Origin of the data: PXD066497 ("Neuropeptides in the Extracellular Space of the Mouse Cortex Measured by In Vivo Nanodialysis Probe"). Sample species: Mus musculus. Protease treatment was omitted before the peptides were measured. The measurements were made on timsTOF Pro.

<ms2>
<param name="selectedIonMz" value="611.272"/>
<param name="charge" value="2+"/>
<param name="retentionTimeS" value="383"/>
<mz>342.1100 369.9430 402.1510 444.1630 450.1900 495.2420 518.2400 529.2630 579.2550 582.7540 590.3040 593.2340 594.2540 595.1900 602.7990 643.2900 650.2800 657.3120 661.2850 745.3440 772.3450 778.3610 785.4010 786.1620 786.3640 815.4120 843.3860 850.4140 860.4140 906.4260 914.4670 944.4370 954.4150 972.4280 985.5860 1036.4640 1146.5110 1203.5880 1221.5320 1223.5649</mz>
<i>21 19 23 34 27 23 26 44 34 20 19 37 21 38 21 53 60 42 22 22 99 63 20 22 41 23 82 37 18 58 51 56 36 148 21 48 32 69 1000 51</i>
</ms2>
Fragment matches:
* 579.2550 = y(5)
* 650.2800 = y(6) +A
* 778.3610 = y(7) +K
* 906.4260 = y(9) +GA
* 518.2400 = y(10)(2+) +E
* 582.7540 = y(11)(2+) +E
* 772.3450 = b(8)
* 843.3860 = b(9) +A
* 972.4280 = b(10) +E
* 1146.5110 = y(11)-H2O
* 954.4150 = b(10)-H2O
* 1221.5320 = precursor
Call: GEEGAKAEAEKC
Confidence: firm
Modified residues: none | Chemical formula: C48H80N14O21S | Intensity explained: 64% | Bonds covered: 9 of 11 | Protein: Metallothionein-3 (Mt3, P28184) | Protein positions: 53-64 | Precursor neutral mass: 1220.529 Da | Order not fixed by the main ion series: G4-A5, K11-C12